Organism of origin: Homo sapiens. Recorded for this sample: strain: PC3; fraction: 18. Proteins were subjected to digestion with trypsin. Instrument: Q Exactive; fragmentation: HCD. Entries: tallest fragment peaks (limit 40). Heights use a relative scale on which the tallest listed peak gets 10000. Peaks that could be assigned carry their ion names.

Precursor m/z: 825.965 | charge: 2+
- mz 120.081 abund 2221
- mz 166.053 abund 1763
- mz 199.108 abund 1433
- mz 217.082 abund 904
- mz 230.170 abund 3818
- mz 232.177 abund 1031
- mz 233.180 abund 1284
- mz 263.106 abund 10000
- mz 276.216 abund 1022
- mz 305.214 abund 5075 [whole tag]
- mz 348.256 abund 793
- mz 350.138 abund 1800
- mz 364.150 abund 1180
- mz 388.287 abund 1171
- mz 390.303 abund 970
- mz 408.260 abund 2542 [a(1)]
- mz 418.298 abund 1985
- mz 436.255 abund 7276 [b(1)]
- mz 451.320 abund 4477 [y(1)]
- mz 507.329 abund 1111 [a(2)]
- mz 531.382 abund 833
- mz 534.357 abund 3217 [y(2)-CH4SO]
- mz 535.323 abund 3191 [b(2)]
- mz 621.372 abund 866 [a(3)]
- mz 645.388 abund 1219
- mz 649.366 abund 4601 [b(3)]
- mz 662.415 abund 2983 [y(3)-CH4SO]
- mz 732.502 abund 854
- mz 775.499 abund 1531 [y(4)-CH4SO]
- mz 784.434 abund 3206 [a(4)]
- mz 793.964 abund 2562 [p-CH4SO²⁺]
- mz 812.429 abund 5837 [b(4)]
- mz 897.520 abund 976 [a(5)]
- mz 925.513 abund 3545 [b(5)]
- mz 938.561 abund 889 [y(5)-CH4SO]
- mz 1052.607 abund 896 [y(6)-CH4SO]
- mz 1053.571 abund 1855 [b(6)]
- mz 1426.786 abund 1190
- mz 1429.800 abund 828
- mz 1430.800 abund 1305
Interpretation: [TMTpro]-MVNYIQM[Oxidation]K[TMTpro]
ID confidence: 0.99
Calculated mass: 1649.9130 Da | Share of listed intensity explained: 60% | Backbone bonds with an ion: 7 of 7 | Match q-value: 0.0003 | Protein's organism: Homo sapiens | Order not fixed by the main ion series: none